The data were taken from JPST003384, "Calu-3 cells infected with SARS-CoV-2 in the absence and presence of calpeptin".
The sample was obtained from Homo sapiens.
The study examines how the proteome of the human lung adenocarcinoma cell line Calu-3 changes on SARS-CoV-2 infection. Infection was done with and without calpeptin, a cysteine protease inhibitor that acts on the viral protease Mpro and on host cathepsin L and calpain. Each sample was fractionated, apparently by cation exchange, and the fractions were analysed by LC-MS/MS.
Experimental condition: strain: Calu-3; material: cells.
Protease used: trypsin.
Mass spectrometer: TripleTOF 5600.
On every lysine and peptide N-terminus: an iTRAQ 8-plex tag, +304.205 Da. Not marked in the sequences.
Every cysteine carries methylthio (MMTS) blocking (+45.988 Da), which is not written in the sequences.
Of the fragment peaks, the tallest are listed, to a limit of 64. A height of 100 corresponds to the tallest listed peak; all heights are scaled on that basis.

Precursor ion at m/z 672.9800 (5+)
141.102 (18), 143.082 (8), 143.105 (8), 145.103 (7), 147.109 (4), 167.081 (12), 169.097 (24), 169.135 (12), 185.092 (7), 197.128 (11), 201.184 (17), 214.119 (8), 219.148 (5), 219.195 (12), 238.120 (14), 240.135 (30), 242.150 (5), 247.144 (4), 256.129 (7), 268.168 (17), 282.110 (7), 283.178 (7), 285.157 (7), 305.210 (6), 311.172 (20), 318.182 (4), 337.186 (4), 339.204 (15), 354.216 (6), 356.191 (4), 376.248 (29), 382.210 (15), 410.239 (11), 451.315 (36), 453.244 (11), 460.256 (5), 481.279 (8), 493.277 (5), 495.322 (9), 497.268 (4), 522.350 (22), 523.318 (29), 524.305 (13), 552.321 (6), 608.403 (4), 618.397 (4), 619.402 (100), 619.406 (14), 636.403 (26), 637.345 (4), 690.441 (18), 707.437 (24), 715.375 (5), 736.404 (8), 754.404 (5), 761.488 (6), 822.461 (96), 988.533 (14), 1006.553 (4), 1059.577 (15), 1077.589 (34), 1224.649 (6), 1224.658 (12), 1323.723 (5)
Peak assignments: 822.461 -> b5 | 451.315 -> y1 | 1077.589 -> b8 | 240.135 -> internal-AAP | 376.248 -> b1 | 523.318 -> b2 | 636.403 -> b3 | 169.097 -> internal-AP | 707.437 -> b4 | 522.350 -> y2 | 311.172 -> internal-AAAP | 690.441 -> y4 | 141.102 -> internal-AP-CO | 1059.577 -> b8-H2O | 339.204 -> internal-AAPV | 382.210 -> internal-PAAAA | 619.406 -> y3 | 988.533 -> b7-H2O | 238.120 -> internal-PSA-H2O | 167.081 -> internal-PS-H2O | 1224.658 -> b9 | 169.135 -> internal-PV-CO | 453.244 -> internal-PAAAAA | 197.128 -> internal-PV | 410.239 -> internal-PVAAA | 495.322 -> a2 | 214.119 -> internal-AAA | 143.082 -> internal-AA | 256.129 -> internal-PSA | 285.157 -> internal-AAAA | 185.092 -> internal-PS | 761.488 -> y5 | 305.210 -> tag ion | 1323.723 -> b10 | 219.148 -> internal-FV-CO | 242.150 -> internal-VAA | 247.144 -> internal-FV | 618.397 -> b3-H2O | 318.182 -> internal-AFV | 1006.553 -> b7 | 608.403 -> a3
Proposed sequence: AFLADPSAFVAAAPVAAATTAAPAAAAAPAK
Chance of being right: 0.90
Close rivals: none
PTMs: only the fixed ones
Error: -2.0 ppm
Explained intensity: 71%
Bonds covered: 14 of 30
Organism: Homo sapiens
Order not shown by the fragments: P6-S7, A11-A26